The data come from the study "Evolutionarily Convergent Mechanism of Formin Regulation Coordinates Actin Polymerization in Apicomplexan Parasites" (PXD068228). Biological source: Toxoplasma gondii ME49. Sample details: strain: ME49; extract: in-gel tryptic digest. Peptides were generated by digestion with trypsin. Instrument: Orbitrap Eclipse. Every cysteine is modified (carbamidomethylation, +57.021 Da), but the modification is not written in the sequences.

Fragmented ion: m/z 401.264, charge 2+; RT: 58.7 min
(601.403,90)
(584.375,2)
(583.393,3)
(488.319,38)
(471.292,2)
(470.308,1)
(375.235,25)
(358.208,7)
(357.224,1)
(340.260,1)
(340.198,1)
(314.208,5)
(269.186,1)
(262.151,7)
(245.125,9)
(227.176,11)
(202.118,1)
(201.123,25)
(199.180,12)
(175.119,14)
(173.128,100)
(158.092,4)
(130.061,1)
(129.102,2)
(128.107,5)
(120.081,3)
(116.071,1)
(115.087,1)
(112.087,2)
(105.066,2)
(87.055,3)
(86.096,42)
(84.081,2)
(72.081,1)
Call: SILLLSR - 0.45; or SLLLLSR - 0.45; or SLLLISR - 0.10
I/L variants: identical fragment masses.
Fragment annotation (top candidate):
175.119: y1
262.151: y2
375.235: y3
488.319: y4
601.403: y5
201.123: b2
314.208: b3
158.092: y1-NH3
245.125: y2-NH3
357.224: y3-H2O
358.208: y3-NH3
470.308: y4-H2O
471.292: y4-NH3
583.393: y5-H2O
584.375: y5-NH3
173.128: a2
199.180: internal-IL-CO
227.176: internal-IL
340.260: internal-ILL
86.096: L/I immonium
112.087: R-NH3 immonium